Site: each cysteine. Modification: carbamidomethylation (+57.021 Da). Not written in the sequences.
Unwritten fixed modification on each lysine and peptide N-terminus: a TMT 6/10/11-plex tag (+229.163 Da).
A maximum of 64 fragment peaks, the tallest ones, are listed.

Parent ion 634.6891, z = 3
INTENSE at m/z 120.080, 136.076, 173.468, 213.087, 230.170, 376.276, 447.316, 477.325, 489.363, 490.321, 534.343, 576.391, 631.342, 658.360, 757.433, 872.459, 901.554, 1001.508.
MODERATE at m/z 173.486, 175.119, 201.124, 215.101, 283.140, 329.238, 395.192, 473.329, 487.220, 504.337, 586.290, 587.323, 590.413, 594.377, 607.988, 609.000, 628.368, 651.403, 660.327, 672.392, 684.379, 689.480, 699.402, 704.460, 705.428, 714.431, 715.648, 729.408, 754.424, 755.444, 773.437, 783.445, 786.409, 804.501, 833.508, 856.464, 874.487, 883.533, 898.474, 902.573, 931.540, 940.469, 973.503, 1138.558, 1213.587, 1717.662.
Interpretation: VEEAVDEPDLSLK - 99%
Matched intensity: 47%; Bond coverage: 11 of 12; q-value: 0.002; Species: Chlamydomonas reinhardtii; Residues the ladder does not order: none
Labelled peaks:
* 201.12 = internal LS
* 213.09 = internal PD
* 215.10 = internal VD
* 230.17 = tag ion
* 329.24 = b(1)
* 376.28 = y(1)
* 489.36 = y(2)
* 576.39 = y(3)
* 587.32 = b(3)
* 658.36 = b(4)
* 689.48 = y(4)
* 757.43 = b(5)
* 804.50 = y(5)
* 872.46 = b(6)
* 901.55 = y(6)
* 973.50 = a(7)
* 1001.51 = b(7)
* 1213.59 = b(9)

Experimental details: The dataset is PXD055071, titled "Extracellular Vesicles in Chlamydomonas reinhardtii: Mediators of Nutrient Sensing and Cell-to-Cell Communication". The sample was sourced from Chlamydomonas reinhardtii. Recorded for this sample: material: extracellular vesicles from culture medium. Digestion enzyme: trypsin. Fragment spectra were generated by HCD and measured on Orbitrap Fusion.